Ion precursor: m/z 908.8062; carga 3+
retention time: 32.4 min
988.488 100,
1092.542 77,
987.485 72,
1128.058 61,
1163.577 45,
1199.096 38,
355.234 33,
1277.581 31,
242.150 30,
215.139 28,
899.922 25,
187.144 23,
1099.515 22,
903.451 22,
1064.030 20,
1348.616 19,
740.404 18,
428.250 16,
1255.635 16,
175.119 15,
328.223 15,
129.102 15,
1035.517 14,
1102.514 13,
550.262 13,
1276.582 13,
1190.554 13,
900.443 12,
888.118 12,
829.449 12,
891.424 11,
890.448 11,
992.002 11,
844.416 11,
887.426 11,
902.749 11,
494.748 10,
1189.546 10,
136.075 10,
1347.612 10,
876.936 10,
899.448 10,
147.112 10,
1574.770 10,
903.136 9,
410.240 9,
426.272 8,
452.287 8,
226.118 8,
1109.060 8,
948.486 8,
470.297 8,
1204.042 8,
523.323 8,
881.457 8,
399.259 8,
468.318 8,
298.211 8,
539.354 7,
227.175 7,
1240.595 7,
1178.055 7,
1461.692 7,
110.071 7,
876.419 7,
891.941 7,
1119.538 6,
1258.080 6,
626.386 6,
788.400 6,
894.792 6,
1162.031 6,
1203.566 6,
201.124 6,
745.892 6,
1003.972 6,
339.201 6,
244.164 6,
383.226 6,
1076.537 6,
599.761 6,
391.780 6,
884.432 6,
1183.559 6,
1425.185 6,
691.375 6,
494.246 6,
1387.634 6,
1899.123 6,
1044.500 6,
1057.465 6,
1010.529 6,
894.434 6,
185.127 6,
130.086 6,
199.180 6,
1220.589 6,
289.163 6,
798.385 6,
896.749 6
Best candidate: TLLAAAGGSSLQTQRGLPGSSPQQENR (very strong, 99%)
Modifications: none; Chemical formula: C112H190N38O41; Calculated monoisotopic mass: 2723.3951 Da; Mass error: +0.6 ppm; Matched intensity: 35%; Backbone bonds with an ion: 13 of 26; Neutral mass: 2723.397 Da
Ion assignments: 175.119: y1; 187.144: a2; 215.139: b2; 289.163: y2; 298.211: internal LLA; 328.223: b3; 399.259: b4; 452.287: b5-18; 470.297: b5; 523.323: b6-18; 550.262: y10^2; 891.941: y16^2; 903.136: parent-17^3; 948.486: y17^2; 992.002: y18^2; 1035.517: y19^2; 1064.030: y20^2; 1092.542: y21^2; 1099.515: y10; 1119.538: y22-17^2; 1128.058: y22^2; 1163.577: y23^2; 1199.096: y24^2; 1255.635: y25^2

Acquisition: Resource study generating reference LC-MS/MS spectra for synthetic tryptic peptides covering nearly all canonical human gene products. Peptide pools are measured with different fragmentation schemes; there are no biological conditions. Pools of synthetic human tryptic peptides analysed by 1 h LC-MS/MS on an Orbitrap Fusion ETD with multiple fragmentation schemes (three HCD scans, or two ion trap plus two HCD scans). Experimental condition: run type: standard. Fragmentation: HCD. The sample consists of synthetic peptides.